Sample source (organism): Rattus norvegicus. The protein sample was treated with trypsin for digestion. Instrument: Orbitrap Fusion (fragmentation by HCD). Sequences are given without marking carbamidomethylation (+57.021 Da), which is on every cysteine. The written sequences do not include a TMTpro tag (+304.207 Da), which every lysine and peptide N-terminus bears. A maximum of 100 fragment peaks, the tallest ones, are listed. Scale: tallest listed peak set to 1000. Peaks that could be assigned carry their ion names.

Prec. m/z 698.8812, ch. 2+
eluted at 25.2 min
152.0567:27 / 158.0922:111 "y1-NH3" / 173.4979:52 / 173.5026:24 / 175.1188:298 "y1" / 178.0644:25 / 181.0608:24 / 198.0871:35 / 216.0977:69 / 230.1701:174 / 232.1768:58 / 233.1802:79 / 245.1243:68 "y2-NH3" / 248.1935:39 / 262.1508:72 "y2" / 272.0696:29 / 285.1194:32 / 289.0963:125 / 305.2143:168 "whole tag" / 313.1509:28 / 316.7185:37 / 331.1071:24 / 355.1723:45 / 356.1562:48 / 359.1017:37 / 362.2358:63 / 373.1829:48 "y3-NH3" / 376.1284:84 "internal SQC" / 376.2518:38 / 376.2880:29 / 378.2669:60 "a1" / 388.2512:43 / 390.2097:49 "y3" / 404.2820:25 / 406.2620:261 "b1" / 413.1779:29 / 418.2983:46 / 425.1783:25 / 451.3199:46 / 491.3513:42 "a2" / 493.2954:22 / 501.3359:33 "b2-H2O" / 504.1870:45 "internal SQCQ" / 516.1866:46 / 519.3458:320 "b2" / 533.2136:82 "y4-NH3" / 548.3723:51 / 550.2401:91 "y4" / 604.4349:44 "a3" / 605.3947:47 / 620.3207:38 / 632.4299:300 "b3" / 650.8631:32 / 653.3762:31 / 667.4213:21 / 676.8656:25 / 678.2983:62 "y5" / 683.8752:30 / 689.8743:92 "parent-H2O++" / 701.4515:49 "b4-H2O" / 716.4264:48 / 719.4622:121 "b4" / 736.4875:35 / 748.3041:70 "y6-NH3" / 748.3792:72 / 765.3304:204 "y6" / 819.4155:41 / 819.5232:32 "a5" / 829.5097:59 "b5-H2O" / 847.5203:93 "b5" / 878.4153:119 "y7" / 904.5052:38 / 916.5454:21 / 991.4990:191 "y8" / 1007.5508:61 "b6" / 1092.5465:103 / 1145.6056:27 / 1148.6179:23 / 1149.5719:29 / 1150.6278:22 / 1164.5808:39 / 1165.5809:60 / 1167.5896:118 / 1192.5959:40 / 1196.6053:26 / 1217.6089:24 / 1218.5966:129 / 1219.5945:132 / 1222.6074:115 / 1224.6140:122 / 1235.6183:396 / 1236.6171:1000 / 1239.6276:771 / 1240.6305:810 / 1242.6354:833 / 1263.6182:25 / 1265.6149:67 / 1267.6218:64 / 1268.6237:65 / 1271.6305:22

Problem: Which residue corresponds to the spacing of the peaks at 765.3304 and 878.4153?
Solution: The observed gap, 113.0849, agrees with the residue mass of leucine or isoleucine (L/I), 113.0841.

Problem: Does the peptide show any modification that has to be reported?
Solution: The answer is no.

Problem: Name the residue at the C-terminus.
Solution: Arginine, R.

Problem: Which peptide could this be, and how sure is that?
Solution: TLISQCQSR (99%)